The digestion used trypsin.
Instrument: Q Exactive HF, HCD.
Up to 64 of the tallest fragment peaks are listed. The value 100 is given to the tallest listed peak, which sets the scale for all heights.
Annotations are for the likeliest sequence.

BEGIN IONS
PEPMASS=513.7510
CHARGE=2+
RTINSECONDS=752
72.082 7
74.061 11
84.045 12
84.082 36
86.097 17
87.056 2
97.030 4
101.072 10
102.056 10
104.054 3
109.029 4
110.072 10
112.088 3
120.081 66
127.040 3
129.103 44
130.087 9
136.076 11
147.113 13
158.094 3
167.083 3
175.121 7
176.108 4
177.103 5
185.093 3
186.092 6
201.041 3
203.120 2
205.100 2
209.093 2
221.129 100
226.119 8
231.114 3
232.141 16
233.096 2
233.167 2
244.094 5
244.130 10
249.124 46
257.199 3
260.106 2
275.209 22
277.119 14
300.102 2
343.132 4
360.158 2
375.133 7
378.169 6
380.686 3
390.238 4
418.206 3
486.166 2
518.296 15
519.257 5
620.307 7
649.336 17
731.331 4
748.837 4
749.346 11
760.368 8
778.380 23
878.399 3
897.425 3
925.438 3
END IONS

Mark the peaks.
147.113 [y(1) +K]; 275.209 [y(2) +K]; 390.238 [y(3) +D]; 518.296 [y(5) +GA]; 649.336 [y(6) +M]; 778.380 [y(7) +E]; 249.124 [b(2) +TF]; 378.169 [b(3) +E]; 129.103 [y(1)-H2O]; 130.087 [y(1)-NH3]; 257.199 [y(2)-H2O]; 760.368 [y(7)-H2O]; 380.686 [y(7)-H2O(2+)]; 231.114 [b(2)-H2O]; 360.158 [b(3)-H2O]; 74.061 [a(1)]; 221.129 [a(2)]; 244.094 [int GAD]; 244.130 [int DK]; 260.106 [int MGA]; 277.119 [int FE]; 375.133 [int MGAD]; 84.045 [Imm-E-H2O]; 84.082 [Imm-K-NH3]; 102.056 [Imm-E]; 104.054 [Imm-M]; 120.081 [Imm-F]

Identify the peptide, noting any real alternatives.
1. TFEMGADKK (confidence 0.99)

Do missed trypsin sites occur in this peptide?
After K8; 1 in total.

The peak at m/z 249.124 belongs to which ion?
The ion b(2) gives the peak at m/z 249.124; it corresponds to the first 2 residues (TF), charge 1+.